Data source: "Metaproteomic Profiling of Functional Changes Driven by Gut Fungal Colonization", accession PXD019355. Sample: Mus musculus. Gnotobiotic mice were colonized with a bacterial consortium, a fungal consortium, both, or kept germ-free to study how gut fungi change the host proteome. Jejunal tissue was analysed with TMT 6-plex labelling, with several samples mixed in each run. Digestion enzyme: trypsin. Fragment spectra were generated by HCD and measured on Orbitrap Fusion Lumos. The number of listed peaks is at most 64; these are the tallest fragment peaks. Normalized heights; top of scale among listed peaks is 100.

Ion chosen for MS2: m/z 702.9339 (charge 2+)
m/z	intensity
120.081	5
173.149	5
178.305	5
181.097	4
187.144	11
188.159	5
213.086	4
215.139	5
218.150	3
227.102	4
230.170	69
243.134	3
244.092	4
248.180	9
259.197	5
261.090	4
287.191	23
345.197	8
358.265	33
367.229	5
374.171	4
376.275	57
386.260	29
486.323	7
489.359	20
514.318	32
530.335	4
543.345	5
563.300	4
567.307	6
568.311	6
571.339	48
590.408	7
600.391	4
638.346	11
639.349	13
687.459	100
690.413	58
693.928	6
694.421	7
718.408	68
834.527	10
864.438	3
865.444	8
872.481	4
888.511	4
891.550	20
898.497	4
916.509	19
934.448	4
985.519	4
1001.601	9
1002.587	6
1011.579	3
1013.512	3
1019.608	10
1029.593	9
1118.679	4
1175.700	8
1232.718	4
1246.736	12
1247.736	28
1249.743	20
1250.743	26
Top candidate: (tmt)-GVQGFPTIK(tmt) [secure, 99%]
Mods: a TMT 6/10/11-plex tag on the N-terminus and a TMT 6/10/11-plex tag on K9 | Formula: C60[13C]8H111N13[15N]2O16 | Matched intensity: 74% | Bonds covered: 8 of 8 | Protein match: Protein disulfide-isomerase A6 (Pdia6, Q922R8) | Position in protein: 94-102 | Organism: Mus musculus | Measured neutral mass: 1403.853 Da | Cleavage: one end was not made by the enzyme
Annotated peaks: 687.459: y4, 230.170: whole tag, 718.408: b5, 690.413: a5, 376.275: y1, 571.339: b4, 358.265: a2, 514.318: b3, 386.260: b2, 287.191: b1, 891.550: y6, 489.359: y2, 916.509: b7, 187.144: int(TI-CO), 834.527: y5, 1019.608: y7, 1029.593: b8, 1001.601: y7-H2O, 486.323: a3, 694.421: precursor-NH3++, 590.408: y3, 1002.587: y7-NH3, 693.928: precursor-H2O++, 120.081: imm. F, 543.345: a4, 259.197: a1, 215.139: int(TI), 898.497: b7-H2O, 888.511: a7, 1118.679: y8, 1011.579: b8-H2O